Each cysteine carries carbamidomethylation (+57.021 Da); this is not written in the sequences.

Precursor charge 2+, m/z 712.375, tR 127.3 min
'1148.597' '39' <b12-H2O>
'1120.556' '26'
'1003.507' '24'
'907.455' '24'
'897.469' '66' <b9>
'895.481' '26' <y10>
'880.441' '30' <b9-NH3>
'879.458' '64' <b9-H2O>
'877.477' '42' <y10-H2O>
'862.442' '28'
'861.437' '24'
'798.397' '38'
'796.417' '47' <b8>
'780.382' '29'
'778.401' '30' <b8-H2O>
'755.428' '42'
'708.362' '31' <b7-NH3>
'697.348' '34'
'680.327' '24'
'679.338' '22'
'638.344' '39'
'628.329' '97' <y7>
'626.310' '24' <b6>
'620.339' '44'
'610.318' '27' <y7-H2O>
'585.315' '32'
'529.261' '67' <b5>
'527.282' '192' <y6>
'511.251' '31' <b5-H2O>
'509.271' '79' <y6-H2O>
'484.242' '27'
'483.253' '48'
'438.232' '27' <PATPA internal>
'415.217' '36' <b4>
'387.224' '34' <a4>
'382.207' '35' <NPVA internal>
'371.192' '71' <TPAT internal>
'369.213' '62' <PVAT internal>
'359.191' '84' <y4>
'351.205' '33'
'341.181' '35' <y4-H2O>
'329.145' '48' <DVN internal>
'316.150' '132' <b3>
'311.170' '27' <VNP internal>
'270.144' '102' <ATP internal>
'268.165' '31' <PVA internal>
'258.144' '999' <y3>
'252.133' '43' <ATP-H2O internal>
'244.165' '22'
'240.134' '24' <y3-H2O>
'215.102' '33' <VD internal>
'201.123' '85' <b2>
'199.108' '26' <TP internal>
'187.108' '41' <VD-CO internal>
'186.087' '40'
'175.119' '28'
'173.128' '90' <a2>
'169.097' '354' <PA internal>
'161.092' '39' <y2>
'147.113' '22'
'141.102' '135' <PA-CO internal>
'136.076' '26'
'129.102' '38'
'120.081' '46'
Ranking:
  TVDVNPVATPATPAA, good, 95%
Molecular formula: C62H102N16O22
Backbone bonds with an ion: 10 of 14
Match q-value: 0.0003
Precursor neutral mass: 1422.735 Da
Termini: one end was not made by the enzyme
Residues whose order the peaks leave open: T1-V2, V7-A8, P10-A11

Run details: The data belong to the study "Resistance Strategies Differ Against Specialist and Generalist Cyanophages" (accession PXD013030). The protein sample was treated with trypsin for digestion. Instrument and fragmentation method: Q Exactive, HCD.